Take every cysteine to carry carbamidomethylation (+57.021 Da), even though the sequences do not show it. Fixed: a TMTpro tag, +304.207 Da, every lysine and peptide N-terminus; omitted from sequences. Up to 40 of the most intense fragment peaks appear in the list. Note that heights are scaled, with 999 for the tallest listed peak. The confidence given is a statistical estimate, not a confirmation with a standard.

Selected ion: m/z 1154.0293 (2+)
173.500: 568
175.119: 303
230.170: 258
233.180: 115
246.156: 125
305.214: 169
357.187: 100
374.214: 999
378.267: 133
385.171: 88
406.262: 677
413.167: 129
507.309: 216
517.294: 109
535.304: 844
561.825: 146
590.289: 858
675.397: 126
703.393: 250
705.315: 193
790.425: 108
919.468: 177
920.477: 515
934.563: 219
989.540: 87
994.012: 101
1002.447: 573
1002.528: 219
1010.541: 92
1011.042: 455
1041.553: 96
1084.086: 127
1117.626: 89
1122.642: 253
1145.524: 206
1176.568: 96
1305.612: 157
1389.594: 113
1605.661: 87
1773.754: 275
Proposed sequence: TEPASEEQEPAEDTDQAR
ID confidence: 99%
Chemical formula: C87[13C]7H148N24[15N]2O41 | Monoisotopic mass: 2306.0471 Da | Bond coverage: 12 of 17 | Protein match: A-kinase anchor protein 12 (Akap12, Q5QD51) | Location: 331-348 | Precursor neutral mass: 2306.044 Da
Assignments: y(1) (175.119), y(2) (246.156), cleaved tag (305.214), y(3)-NH3 (357.187), y(3) (374.214), a(1) (378.267), internal EPAS (385.171), b(1) (406.262), internal PAED (413.167), a(2) (507.309), b(2)-H2O (517.294), b(2) (535.304), y(5) (590.289), a(4) (675.397), b(4) (703.393), y(6) (705.315), b(5) (790.425), b(6) (919.468), y(9) (1002.447), p-NH3 2+ (1145.524), b(8) (1176.568), b(9) (1305.612)

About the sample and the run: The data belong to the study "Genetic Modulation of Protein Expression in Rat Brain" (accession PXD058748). Derived from Rattus norvegicus. Recorded for this sample: material: whole brain. Proteolysis: trypsin. Spectra were recorded on Orbitrap Fusion using HCD fragmentation.